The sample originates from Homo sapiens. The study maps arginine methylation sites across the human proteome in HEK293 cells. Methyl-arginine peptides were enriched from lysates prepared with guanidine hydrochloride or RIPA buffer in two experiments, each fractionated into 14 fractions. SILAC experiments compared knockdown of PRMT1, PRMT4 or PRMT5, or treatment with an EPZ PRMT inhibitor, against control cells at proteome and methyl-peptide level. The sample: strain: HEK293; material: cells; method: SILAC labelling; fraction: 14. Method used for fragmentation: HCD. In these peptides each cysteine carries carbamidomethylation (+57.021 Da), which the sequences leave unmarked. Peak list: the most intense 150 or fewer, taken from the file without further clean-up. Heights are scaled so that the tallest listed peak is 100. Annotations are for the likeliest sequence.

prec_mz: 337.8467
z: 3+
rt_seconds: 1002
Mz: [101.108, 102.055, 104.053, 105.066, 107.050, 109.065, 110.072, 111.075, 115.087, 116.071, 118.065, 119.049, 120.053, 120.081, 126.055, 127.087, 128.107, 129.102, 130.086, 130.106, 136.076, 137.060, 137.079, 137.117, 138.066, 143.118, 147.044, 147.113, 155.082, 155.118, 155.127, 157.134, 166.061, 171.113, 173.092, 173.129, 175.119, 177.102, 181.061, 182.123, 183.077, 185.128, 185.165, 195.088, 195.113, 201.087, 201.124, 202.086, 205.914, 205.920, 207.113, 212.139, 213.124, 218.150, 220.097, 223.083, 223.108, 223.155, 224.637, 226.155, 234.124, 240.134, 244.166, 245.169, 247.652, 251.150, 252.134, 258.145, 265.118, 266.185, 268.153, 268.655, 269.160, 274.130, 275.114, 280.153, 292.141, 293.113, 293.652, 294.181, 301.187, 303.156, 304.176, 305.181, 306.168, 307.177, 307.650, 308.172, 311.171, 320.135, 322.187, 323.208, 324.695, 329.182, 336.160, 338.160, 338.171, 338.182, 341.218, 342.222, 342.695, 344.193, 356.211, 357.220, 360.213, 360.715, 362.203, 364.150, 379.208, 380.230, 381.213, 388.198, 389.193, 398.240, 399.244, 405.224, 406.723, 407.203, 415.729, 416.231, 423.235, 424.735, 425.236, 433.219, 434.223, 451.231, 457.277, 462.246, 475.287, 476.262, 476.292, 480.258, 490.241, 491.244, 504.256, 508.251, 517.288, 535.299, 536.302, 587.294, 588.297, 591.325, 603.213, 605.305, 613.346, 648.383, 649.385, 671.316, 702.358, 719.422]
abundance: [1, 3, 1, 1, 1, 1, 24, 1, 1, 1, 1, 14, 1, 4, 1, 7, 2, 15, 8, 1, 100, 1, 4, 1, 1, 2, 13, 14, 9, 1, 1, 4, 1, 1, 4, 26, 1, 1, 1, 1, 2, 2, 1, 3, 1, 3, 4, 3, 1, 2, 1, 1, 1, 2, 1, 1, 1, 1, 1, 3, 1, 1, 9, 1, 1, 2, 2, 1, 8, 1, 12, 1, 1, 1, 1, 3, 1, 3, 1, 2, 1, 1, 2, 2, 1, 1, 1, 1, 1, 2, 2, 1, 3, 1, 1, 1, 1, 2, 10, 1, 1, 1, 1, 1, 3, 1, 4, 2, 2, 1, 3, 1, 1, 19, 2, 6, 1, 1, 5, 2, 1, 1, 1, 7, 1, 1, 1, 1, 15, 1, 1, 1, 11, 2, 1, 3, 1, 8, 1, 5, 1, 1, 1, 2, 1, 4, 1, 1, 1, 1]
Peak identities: 101.108 is Imm-K, 102.055 is Imm-E, 110.072 is Imm-H, 111.075 is Imm-H 13C, 127.087 is int GP-CO, 129.102 is y1-H2O, 130.086 is y1-NH3, 130.106 is y1-H2O 13C, 136.076 is Imm-Y, 137.079 is Imm-Y 13C, 147.113 is y1, 155.082 is int GP, 157.134 is int AL-CO, 171.113 is y3++, 173.092 is int EA-CO, 183.077 is int EA-H2O, 185.128 is int AL, 195.088 is int HG, 195.113 is int PP, 201.087 is int EA, 223.155 is int LH-CO, 226.155 is y2-H2O, 244.166 is y2, 245.169 is y2 13C, 251.150 is int LH, 252.134 is int GPP, 265.118 is a2, 268.153 is y5++, 268.655 is y5++ 13C, 292.141 is int HGP, 293.113 is b2, 307.650 is b5++, 308.172 is int LHG, 322.187 is int ALH, 323.208 is y3-H2O, 324.695 is y6++, 336.160 is b6++, 341.218 is y3, 342.222 is y3 13C, 360.213 is y7++, 360.715 is y7++ 13C, 364.150 is b3, 379.208 is int ALHG, 380.230 is y4-H2O, 381.213 is y4-NH3, 389.193 is int HGPP, 398.240 is y4, 399.244 is y4 13C, 405.224 is int LHGP, 415.729 is y8-H2O++, 416.231 is y8-H2O++ 13C, 424.735 is y8++, 425.236 is y8++ 13C, 451.231 is int EALH, 535.299 is y5, 536.302 is y5 13C, 648.383 is y6, 649.385 is y6 13C, 671.316 is b6, 719.422 is y7
Candidate peptides:
#1 YEALHGPPK, 0.99
Modified residues: none
Molecular formula: C47H70N12O13
Calculated monoisotopic mass: 1010.5185 Da
Bonds covered: 8 of 8
Measured neutral mass: 1010.518 Da
Residues whose order the peaks leave open: none